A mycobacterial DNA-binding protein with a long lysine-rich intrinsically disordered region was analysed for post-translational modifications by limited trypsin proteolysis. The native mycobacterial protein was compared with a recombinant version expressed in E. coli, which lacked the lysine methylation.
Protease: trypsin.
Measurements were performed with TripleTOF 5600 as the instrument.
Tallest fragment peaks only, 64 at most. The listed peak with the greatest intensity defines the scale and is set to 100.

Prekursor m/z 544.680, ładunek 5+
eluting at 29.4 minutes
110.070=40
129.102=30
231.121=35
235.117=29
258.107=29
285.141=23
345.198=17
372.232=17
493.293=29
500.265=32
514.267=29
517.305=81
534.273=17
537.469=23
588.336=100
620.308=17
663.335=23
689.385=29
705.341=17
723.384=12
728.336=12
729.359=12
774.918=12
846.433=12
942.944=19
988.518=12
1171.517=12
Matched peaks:
y4: 517.305
y5: 588.336
y6: 689.385
y6^2+: 345.198
b4: 493.293
b13^2+: 774.918
y1-18: 129.102
y4-17: 500.265
H immonium: 110.070
Candidates, best first:
- KHNLPHNSLNFVFHGGSGSTAQEIK (0.60)
Observed mass: 2718.364 Da